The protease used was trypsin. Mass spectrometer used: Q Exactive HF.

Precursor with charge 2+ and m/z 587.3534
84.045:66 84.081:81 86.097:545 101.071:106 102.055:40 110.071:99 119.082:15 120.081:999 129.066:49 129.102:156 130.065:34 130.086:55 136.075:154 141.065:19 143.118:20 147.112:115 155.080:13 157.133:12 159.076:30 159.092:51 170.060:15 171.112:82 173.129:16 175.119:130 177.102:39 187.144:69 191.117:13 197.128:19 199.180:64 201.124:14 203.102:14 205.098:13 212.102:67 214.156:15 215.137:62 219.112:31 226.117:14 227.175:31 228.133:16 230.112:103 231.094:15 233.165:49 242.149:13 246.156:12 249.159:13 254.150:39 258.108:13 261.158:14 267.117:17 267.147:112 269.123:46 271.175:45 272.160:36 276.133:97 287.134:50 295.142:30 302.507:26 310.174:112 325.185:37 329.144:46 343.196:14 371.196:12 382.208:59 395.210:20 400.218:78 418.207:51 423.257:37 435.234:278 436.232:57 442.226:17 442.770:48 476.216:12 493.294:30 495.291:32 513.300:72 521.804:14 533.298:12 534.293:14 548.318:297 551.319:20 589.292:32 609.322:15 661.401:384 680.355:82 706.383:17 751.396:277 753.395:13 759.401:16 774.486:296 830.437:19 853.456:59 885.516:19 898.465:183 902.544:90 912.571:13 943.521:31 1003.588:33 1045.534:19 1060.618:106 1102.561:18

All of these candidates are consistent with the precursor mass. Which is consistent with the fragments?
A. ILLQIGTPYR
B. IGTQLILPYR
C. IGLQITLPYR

B - IGTQLILPYR. Matched b and y ions: 5 for A, 12 for B and 7 for C.

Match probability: 99%
Annotation: y1 (175.119); y3 (435.234); y4 (548.318); y5 (661.401); y6 (774.486); y7 (902.544); y8 (1003.588); y9 (1060.618); b2 (171.112); b3 (272.160); b4 (400.218); b5 (513.300); y3-NH3 (418.207); y7-NH3 (885.516); y8-H2O^2+ (493.294); y9-H2O^2+ (521.804); b3-H2O (254.150); b4-H2O (382.208); b5-H2O (495.291); a2 (143.118); int GTQ-H2O (269.123); int GTQ (287.134); int TQL-H2O (325.185); int TQL (343.196); immonium Q-NH3 (84.045); immonium L/I (86.097); immonium Q (101.071); immonium Y (136.075)
Further peaks fit a co-eluting peptide: AGFFAEQLYK [z=2] - b2 (129.066); y1 (147.112); b3 (276.133); y2 (310.174); y3 (423.257); y4 (551.319); y5 (680.355); y6 (751.396); y7 (898.465); y8 (1045.534); y9 (1102.561)